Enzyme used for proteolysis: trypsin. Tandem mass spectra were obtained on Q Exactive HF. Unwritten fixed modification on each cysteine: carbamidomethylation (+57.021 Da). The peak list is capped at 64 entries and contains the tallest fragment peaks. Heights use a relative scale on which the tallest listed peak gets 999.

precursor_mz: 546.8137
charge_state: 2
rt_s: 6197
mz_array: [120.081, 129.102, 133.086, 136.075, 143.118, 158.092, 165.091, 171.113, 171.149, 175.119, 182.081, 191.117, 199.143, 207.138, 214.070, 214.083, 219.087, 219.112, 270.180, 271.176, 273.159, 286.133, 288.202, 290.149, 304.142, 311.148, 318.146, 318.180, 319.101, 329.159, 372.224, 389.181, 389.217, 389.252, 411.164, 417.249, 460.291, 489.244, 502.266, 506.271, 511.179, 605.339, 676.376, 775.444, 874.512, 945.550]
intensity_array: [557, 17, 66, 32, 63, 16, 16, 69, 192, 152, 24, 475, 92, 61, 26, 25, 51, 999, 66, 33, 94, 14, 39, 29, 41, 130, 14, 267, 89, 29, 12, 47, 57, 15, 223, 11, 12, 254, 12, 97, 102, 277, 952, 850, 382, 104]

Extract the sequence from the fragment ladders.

The precursor at m/z 546.8137, charge 2+, has a neutral mass of 1091.613 Da.

The y ions, taken from the C-terminus, build up from water plus a proton (19.018):
y1 175.119: +156.101 = R
y2 288.202: +113.083 = L/I
y ion 506.271: +218.069 = a gap, perhaps A + M(+15.99), or M + S
y ion 605.339: +99.068 = V
y ion 676.376: +71.037 = A
y ion 775.444: +99.068 = V
y ion 874.512: +99.068 = V
y ion 945.550: +71.038 = A
The last y ion falls 147.07 short of MH+, which corresponds to F

Reading from the N-terminal end, the b series starts at a proton (1.007):
b2 219.112: +218.105 = a gap, perhaps A + F
b3 318.180: +99.068 = V
b4 417.249: +99.069 = V

Partial sequence: FAVVAV<gap 218.069>LR. Each L may be isoleucine.

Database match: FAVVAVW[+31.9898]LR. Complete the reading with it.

218.069: W[+31.9898], 218.069 by calculation
Its calculated mass is 1091.613 Da, and the precursor gives 1091.613.

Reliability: probable
Ions assigned:
ion	m/z
F immonium	120.081
internal-AV-CO	143.118
y1-NH3	158.092
internal-AV	171.113
internal-VV-CO	171.149
y1	175.119
a2	191.117
internal-VV	199.143
b2	219.112
internal-AVV	270.180
y2-NH3	271.176
y2	288.202
internal-VW[+31.9898]-CO	290.149
internal-VW[+31.9898]	318.146
b3	318.180
internal-AVW[+31.9898]	389.181
a4	389.252
b4	417.249
y3-NH3	489.244
internal-AVW[+31.9898]L	502.266
y3	506.271
y4	605.339
y5	676.376
y6	775.444
y7	874.512
y8	945.550